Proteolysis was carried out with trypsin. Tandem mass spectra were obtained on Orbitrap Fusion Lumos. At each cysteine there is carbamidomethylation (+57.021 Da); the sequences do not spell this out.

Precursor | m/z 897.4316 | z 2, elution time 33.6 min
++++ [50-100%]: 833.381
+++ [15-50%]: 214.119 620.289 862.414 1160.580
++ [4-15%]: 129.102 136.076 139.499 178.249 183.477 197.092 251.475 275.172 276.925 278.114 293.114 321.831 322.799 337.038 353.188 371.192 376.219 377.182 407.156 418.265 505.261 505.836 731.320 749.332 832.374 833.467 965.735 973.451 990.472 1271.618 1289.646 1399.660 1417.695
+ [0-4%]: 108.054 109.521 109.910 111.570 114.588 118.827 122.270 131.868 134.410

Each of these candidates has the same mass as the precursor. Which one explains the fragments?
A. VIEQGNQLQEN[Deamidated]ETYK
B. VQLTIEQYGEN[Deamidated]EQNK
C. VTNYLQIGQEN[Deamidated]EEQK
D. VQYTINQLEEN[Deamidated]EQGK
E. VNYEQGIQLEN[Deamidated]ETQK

The answer is E. Matched b and y ions per candidate: 0 for A, 0 for B, 1 for C, 0 for D and 10 for E.

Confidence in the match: confident, 99%
Explained peaks: 275.172 (y_2), 376.219 (y_3), 505.261 (y_4), 620.289 (y_5), 749.332 (y_6), 862.414 (y_7), 990.472 (y_8), 1160.580 (y_10), 214.119 (b_2), 377.182 (b_3), 129.102 (y_1-H2O), 731.320 (y_6-H2O), 973.451 (y_8-NH3), 1271.618 (y_11-NH3), 1399.660 (y_12-H2O), 197.092 (b_2-NH3), 278.114 (internal-NY), 293.114 (internal-YE), 371.192 (internal-QLE), 407.156 (internal-NYE), 136.076 (immonium Y)